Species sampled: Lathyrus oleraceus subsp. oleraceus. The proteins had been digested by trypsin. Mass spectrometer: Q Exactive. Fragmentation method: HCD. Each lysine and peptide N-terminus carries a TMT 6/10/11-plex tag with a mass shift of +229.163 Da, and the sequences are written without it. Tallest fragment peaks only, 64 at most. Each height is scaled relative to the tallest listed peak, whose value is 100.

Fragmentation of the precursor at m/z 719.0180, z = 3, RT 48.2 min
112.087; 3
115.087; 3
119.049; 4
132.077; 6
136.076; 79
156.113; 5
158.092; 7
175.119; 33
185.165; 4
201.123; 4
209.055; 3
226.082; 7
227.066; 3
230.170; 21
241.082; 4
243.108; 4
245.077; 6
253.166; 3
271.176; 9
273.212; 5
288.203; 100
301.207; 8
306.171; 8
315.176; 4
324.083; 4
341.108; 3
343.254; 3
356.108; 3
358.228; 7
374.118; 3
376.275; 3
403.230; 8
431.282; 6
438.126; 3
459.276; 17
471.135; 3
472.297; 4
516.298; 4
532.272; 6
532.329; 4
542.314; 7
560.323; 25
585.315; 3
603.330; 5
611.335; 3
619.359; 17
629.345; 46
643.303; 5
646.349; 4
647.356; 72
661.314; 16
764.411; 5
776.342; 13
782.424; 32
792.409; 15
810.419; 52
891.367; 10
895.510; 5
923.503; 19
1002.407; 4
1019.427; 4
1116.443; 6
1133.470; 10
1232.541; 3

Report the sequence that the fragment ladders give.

At charge 3+, a precursor m/z of 719.0180 gives a neutral mass of 2154.032 Da.

y ladder, starting at 19.018 for water plus a proton, read from the C-terminus:
y1 175.119: +156.101 = R
y2 288.203: +113.084 = L/I
y3 403.230: +115.027 = D
y4 532.272: +129.042 = E
y5 661.314: +129.042 = E
y6 776.342: +115.028 = D
y7 891.367: +115.025 = D
y8 1019.427: +128.060 = Q
y9 1133.470: +114.043 = N
y10 1232.541: +99.071 = V
From: last y ion; to: whole peptide (MH+); difference: 922.50 = residues left unassigned

Beginning at a proton (1.007), read the b ions from the N-terminus:
b1 301.207: +300.200 = A with the terminal +229.16
b2 358.228: +57.021 = G
b3 459.276: +101.048 = T
b4 560.323: +101.047 = T
b5 647.356: +87.033 = S
b6 810.419: +163.063 = Y
b7 923.503: +113.084 = L/I

Match = AGTTSYLVNQDDEEDLR, mass (calc.) = 2154.028 Da. These steps cannot tell L from I.

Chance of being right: 0.99
What each peak is: {"112.09": "imm. R-17", "136.08": "imm. Y", "158.09": "y1-17", "175.12": "y1", "227.07": "internal DE-18", "230.17": "whole tag", "243.11": "internal NQ", "245.08": "internal DE", "271.18": "y2-17", "273.21": "a1", "288.20": "y2", "301.21": "b1", "356.11": "internal DEE-18", "358.23": "b2", "374.12": "internal DEE", "403.23": "y3", "431.28": "a3", "459.28": "b3", "532.27": "y4", "532.33": "a4", "542.31": "b4-18", "560.32": "b4", "619.36": "a5", "629.35": "b5-18", "643.30": "y5-18", "647.36": "b5", "661.31": "y5", "776.34": "y6", "782.42": "a6", "792.41": "b6-18", "810.42": "b6", "891.37": "y7", "895.51": "a7", "923.50": "b7", "1002.41": "y8-17", "1019.43": "y8", "1116.44": "y9-17", "1133.47": "y9", "1232.54": "y10"}